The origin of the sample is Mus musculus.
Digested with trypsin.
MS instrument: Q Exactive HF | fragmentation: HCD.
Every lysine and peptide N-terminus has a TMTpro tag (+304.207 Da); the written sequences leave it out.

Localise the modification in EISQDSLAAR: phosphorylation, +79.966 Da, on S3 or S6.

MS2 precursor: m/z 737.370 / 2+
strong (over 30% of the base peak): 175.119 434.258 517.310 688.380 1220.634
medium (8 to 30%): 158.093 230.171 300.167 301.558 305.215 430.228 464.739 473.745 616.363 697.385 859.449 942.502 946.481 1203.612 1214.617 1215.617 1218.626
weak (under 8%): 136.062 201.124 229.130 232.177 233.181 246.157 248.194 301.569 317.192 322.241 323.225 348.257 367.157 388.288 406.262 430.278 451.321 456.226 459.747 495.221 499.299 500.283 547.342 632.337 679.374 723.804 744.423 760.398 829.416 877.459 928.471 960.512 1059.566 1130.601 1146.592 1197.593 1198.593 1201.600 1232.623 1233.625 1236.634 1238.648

S3, not S6, is consistent with y5 at 517.310, y6 at 632.337 and y7 at 760.398. Site: S3. Peptide: EIS[+79.9663]QDSLAAR.

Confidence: 99%
Annotation:
m/z 517.31: y5
m/z 688.38: parent-H3PO4++
m/z 175.12: y1
m/z 434.26: b1
m/z 942.50: y9-H3PO4
m/z 859.45: b5-H3PO4
m/z 158.09: y1-NH3
m/z 305.22: tag ion
m/z 946.48: b6-H3PO4
m/z 616.36: b3-H3PO4
m/z 300.17: y3-NH3
m/z 229.13: y2-NH3
m/z 547.34: b2
m/z 760.40: y7
m/z 406.26: a1
m/z 317.19: y3
m/z 246.16: y2
m/z 632.34: y6
m/z 499.30: y5-H2O
m/z 829.42: y8-H3PO4
m/z 430.28: y4
m/z 1059.57: b7-H3PO4
m/z 1130.60: b8-H3PO4
m/z 500.28: y5-NH3
m/z 201.12: SL internal
m/z 744.42: b4-H3PO4